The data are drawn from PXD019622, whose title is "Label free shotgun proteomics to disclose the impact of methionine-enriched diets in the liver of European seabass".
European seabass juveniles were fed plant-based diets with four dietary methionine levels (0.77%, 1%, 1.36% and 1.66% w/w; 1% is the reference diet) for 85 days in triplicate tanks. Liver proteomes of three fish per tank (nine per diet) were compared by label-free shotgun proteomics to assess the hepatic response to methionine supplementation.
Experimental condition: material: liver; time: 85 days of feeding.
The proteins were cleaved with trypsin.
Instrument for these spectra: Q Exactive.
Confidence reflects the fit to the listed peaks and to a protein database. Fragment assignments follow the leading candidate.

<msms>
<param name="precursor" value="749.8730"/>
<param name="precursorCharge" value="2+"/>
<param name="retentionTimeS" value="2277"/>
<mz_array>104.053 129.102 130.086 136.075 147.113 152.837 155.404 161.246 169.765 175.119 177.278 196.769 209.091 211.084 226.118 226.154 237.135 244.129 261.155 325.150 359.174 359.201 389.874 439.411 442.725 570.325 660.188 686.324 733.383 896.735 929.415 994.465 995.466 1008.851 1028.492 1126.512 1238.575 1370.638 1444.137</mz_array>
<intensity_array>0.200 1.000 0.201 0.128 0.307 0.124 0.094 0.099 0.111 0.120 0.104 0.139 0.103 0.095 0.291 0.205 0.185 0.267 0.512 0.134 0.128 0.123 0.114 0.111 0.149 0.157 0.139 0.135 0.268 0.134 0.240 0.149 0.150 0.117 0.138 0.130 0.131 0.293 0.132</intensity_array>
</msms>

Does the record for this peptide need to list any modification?
Yes - carbamidomethylation on C9.

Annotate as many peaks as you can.
104.053 = immonium M, 129.102 = y1-H2O+, 130.086 = y1-NH3+, 136.075 = immonium Y, 147.113 = y1+, 226.154 = b2+, 244.129 = y2-NH3+, 261.155 = y2+, 359.174 = int(MLN), 570.325 = b6+, 733.383 = b7+, 929.415 = y7+, 994.465 = b9+, 995.466 = b9+ 13C, 1028.492 = y8+, 1238.575 = b11+, 1370.638 = y12+

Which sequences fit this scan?
KPGSTVYTC[Carbamidomethyl]MLNK
How sure: very high

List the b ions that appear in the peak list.
b2, b6, b7, b9 and b11.

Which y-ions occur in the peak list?
y1, y2, y7, y8 and y12.

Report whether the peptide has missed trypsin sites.
There are none.

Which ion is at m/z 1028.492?
What appears at m/z 1028.492 is y8+, namely the last 8 residues (VYTCMLNK), charge 1+.